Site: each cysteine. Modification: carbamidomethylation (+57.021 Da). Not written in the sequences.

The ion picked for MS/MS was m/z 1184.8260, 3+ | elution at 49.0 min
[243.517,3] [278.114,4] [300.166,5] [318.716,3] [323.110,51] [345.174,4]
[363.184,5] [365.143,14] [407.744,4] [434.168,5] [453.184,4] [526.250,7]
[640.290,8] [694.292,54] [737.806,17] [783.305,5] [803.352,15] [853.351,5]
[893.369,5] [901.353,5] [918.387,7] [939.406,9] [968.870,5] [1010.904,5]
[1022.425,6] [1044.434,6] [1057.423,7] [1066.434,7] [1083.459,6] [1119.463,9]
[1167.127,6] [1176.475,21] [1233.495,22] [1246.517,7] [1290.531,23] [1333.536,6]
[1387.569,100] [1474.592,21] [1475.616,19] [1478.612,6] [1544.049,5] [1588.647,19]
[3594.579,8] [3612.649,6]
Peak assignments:
363.184  y3
526.250  y4
640.290  y5
803.352  y6
918.387  y7
1119.463  y10
1176.475  y11
1233.495  y12
1290.531  y13
1387.569  y14
694.292  y14++
1474.592  y15
737.806  y15++
1588.647  y16
300.166  b2
1083.459  b19++
345.174  y3-H2O
901.353  y7-NH3
1044.434  y9-H2O
939.406  b8-NH3
1246.517  b11-NH3
1333.536  b12-NH3
278.114  int(YN)
365.143  int(YSN)
Matches:
1) (+43.01)-QKGYNHGQGSYSYSNSYNSPGGGGGSDYNYESK: probable, 85%
Modifications: carbamylation on the N-terminus
Elemental formula: C150H206N44O58
Calculated mass: 3551.4523 Da
Matched intensity: 70%
Bond coverage: 13 of 32
Protein's organism: Homo sapiens
Precursor neutral mass: 3551.456 Da

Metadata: The sample derives from Homo sapiens. Recorded for this sample: strain: LoVo. Proteins were cut into peptides with trypsin. Fragmentation mode: HCD.